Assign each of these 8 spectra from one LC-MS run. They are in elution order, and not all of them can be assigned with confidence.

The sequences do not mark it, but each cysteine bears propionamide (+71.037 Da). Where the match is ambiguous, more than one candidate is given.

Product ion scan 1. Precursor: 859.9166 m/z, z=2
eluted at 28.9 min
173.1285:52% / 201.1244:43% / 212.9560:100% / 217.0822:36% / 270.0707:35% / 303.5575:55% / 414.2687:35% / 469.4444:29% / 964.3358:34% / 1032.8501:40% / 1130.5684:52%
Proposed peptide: SLEEEDQETSRPLGK with an M+1 precursor
ID confidence: 60%
Marked peaks:
173.1285,a2
201.1244,b2
414.2687,y4
1130.5684,y10

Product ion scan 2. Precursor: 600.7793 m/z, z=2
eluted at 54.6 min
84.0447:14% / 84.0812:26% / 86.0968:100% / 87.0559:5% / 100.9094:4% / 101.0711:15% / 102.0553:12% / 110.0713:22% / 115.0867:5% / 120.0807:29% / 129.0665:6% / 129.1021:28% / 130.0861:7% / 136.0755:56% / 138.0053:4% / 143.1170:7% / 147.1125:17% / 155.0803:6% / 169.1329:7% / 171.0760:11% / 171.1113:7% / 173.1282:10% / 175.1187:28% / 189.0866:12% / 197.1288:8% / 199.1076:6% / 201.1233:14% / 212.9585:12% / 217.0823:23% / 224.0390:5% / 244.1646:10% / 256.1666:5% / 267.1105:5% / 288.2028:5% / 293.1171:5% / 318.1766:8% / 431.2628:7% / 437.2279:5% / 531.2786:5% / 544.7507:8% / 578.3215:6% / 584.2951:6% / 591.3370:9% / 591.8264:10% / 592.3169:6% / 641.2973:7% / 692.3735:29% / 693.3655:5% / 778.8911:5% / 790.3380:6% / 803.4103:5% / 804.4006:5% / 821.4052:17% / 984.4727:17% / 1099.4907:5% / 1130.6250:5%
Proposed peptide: TDYENFIE(me)R
ID confidence: 90%
Molecular formula: C53H77N13O19
Theoretical neutral mass: 1199.5459 Da
Bond coverage: 8 of 8
Species: Bos taurus
Stretches of unproven order: none
Marked peaks:
84.0447,Imm-E-H2O
86.0968,Imm-L/I
87.0559,Imm-N
102.0553,Imm-E
120.0807,Imm-F
136.0755,Imm-Y
175.1187,y1
189.0866,a2
217.0823,b2
318.1766,y2
431.2628,y3
578.3215,y4
692.3735,y5
803.4103,y6-H2O
804.4006,y6-NH3
821.4052,y6
984.4727,y7
1099.4907,y8

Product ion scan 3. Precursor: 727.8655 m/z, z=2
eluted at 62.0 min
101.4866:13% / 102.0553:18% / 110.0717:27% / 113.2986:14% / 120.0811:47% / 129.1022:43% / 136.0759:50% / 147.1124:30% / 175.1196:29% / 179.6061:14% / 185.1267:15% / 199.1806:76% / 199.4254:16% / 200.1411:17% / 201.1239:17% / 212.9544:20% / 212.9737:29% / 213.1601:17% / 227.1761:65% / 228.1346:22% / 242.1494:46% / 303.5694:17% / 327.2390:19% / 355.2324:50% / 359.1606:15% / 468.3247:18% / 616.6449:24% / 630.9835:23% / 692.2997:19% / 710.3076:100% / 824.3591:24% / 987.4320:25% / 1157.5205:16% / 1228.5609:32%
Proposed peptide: ILAGLYNPGDGHID
ID confidence: 90%
Molecular formula: C65H99N17O21
Theoretical neutral mass: 1453.7201 Da
Bond coverage: 6 of 13
Species: Bos taurus
Termini: one end was not made by the enzyme
Stretches of unproven order: P8-D14
Marked peaks:
110.0717,Imm-H
136.0759,Imm-Y
199.1806,a2
227.1761,b2
242.1494,internal LAG
327.2390,a4
355.2324,b4
468.3247,b5
692.2997,y7-H2O
710.3076,y7
824.3591,y8
987.4320,y9
1157.5205,y11
1228.5609,y12

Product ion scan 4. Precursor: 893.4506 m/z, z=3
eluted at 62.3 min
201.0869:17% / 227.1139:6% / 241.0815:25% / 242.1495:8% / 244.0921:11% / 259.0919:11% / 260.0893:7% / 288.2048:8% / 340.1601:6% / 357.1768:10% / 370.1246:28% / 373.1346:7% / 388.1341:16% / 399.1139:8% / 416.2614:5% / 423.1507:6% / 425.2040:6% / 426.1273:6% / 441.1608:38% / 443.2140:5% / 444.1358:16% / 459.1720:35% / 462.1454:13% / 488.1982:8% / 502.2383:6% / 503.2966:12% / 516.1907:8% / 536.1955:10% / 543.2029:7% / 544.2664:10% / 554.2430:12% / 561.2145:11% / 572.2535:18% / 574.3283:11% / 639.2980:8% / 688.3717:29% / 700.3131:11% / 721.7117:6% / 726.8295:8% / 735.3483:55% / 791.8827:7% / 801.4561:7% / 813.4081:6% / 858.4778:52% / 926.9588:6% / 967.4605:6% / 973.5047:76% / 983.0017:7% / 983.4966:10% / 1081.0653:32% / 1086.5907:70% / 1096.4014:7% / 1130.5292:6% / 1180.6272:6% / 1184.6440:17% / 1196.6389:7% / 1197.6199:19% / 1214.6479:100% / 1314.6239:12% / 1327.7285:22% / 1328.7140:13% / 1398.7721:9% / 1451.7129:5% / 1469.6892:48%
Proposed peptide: EDDGVPVICQVEHPAVTGNLQTQR with an M+2 precursor
ID confidence: 45%
Marked peaks:
399.1139,b4-H2O
488.1982,a5
516.1907,b5
983.0017,y17^2
983.4966,y17^2 M+1
1081.0653,y19^2
1184.6440,y11

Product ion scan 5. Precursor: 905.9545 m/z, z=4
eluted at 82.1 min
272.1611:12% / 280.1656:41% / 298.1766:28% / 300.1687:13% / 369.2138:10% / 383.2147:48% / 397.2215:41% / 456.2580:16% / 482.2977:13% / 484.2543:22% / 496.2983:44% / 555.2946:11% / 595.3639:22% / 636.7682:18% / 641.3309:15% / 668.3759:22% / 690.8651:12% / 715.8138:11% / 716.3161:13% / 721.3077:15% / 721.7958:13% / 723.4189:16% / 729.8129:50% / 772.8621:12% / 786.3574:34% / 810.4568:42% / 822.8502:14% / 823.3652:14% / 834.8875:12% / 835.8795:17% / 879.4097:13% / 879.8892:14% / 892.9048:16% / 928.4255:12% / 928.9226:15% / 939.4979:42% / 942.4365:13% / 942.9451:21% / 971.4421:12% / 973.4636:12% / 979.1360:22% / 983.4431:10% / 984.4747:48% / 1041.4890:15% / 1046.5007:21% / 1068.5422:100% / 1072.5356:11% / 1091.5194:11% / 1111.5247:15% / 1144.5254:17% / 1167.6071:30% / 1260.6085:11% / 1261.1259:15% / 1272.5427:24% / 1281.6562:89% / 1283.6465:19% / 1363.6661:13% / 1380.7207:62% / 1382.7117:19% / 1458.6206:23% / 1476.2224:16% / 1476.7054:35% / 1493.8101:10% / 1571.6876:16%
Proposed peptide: IASPLWPGNYPHNSNYQWIVNVEESQVIHAR with an M+2 precursor
ID confidence: 65%
Other candidates: IASPLWPGNYPHNSN(deam)YQWIVNVEESQVIHAR with an M+1 precursor (10%); IASPLWPGNYPHN(deam)SNYQWIVNVEESQVIHAR with an M+1 precursor (10%); IASPLWPGN(deam)YPHNSNYQWIVNVEESQVIHAR with an M+1 precursor (10%)
Species: Bos taurus
Marked peaks (top candidate):
272.1611,b3
280.1656,internal SPL-H2O
298.1766,internal SPL
300.1687,internal LW
369.2138,b4
383.2147,y3
397.2215,y7-NH3^2
482.2977,b5
484.2543,internal SPLW
496.2983,y4
595.3639,y5
641.3309,y11^2
668.3759,b6
690.8651,y12^2
723.4189,y6
810.4568,y7
939.4979,y8
984.4747,y25^3
1046.5007,y26^3
1068.5422,y9
1111.5247,b19-NH3^2
1167.6071,y10
1260.6085,y21^2
1281.6562,y11
1380.7207,y12
1476.2224,y25^2
1493.8101,y13

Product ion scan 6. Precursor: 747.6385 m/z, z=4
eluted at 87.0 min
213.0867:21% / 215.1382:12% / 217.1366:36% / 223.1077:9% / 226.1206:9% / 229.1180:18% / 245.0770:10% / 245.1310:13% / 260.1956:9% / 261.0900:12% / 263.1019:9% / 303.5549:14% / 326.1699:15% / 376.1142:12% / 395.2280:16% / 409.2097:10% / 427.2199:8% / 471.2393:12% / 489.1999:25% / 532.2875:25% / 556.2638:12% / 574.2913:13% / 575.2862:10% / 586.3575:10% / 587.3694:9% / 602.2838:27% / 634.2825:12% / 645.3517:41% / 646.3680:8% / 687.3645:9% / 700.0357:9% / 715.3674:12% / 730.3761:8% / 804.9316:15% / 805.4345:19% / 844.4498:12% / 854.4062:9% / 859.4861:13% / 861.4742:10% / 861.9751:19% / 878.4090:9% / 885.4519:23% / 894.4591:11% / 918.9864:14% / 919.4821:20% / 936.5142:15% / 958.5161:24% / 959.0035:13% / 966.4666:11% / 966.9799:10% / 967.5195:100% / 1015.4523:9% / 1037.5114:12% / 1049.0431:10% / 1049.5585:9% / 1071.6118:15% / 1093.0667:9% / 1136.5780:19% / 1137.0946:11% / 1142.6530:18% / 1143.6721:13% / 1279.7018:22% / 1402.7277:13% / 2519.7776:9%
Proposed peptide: IMEDLLSSYPDLTEVHALEALIHFTK with an M+2 precursor
ID confidence: 99%
Molecular formula: C136H213N31O42S
Theoretical neutral mass: 2984.5205 Da
Bond coverage: 14 of 25
Species: Bos taurus
Stretches of unproven order: I1-M2, E3-D4, T13-V15, L18-I22, F24-K26
Marked peaks:
213.0867,internal PD
215.1382,internal LT
217.1366,a2
229.1180,internal DL
245.0770,internal ED
245.1310,b2
261.0900,internal ME
326.1699,internal PDL
376.1142,internal MED
395.2280,y3
427.2199,internal PDLT
489.1999,b4
532.2875,y4
574.2913,a5
602.2838,b5
645.3517,y17^3
715.3674,b6
804.9316,y14^2
805.4345,y14^2 M+1
861.4742,y15^2
861.9751,y15^2 M+1
918.9864,y16^2
919.4821,y16^2 M+1
958.5161,y17-H2O^2
959.0035,y17-NH3^2
967.5195,y17^2
1049.0431,y18^2
1071.6118,y9
1142.6530,y10
1279.7018,y11

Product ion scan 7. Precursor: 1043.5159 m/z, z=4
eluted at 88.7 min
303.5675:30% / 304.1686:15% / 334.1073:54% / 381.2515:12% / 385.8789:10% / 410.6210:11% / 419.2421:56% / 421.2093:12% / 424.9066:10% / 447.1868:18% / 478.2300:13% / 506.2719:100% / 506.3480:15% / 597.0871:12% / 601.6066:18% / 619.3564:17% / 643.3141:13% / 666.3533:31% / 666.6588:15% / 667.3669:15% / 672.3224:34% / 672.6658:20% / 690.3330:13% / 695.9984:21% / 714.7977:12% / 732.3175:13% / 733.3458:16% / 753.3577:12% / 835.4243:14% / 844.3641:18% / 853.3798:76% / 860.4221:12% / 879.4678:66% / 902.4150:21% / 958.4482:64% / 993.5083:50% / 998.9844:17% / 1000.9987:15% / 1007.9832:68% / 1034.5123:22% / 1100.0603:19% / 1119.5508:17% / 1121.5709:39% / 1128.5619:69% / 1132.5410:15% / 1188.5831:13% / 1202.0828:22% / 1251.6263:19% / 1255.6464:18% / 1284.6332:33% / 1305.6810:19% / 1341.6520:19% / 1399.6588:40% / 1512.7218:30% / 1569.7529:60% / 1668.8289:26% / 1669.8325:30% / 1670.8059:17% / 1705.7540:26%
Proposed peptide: HTYGGSFLYHLNEGEPLVALGFVVGLDYQNPYLSPFR with an M+1 precursor
ID confidence: 90%
Molecular formula: C197H281N47O54
Theoretical neutral mass: 4169.0687 Da
Bond coverage: 19 of 36
Species: Bos taurus
Stretches of unproven order: H1-E15, P31-Y32, P35-R37
Marked peaks:
419.2421,y3
506.2719,y4
601.6066,b16^3
619.3564,y5
672.3224,b18^3
695.9984,b19^3
732.3175,b7-H2O
844.3641,b15-H2O^2
853.3798,b15^2
879.4678,y7
958.4482,b17^2
993.5083,y8
998.9844,b18-H2O^2
1007.9832,b18^2
1034.5123,b19-H2O^2
1100.0603,b20^2
1119.5508,b21-H2O^2
1121.5709,y9
1128.5619,b21^2
1202.0828,b22^2
1251.6263,b23^2
1284.6332,y10
1399.6588,y11
1512.7218,y12
1569.7529,y13
1668.8289,y14
1669.8325,y14 M+1
1705.7540,b15

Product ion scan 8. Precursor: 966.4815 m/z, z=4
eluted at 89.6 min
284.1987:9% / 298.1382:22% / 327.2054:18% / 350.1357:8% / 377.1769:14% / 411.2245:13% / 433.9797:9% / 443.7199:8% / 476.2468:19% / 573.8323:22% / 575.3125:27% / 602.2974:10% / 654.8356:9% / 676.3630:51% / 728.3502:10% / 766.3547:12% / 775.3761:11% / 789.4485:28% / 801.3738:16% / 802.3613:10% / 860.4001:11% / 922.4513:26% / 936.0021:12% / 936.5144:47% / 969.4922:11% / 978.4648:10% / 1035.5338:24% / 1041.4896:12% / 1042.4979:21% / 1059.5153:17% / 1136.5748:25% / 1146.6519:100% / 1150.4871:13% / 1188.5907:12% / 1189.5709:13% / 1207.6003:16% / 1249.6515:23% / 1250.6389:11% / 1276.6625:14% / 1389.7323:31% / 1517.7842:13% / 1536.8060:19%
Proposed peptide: GNSPVFNETLFFNVFDSPAELFNEPIFITVVDSR with an M+1 precursor
ID confidence: 85%
Molecular formula: C180H261N41O54
Theoretical neutral mass: 3860.8938 Da
Bond coverage: 11 of 33
Species: Bos taurus
Stretches of unproven order: G1-F6, N7-L10, F11-L21, N23-E24, P25-I26, D32-R34
Marked peaks:
298.1382,internal PAE
350.1357,internal FDS
377.1769,y3
411.2245,internal PAEL
476.2468,y4
573.8323,y10^2
575.3125,y5
602.2974,b6
676.3630,y6
789.4485,y7
936.5144,y8
1041.4896,b10-H2O
1042.4979,b10-NH3
1059.5153,b10
1146.6519,y10
1189.5709,b11-NH3
1389.7323,y12
1536.8060,y13

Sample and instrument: Species: Bos taurus. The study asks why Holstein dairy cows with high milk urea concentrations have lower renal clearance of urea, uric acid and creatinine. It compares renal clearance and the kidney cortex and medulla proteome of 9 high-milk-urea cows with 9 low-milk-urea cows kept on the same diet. The sample: strain: German Holstein; material: kidney cortex and medulla; medium: total mixed ration, 15% crude protein. The protease here was trypsin. MS/MS acquired on Q Exactive HF.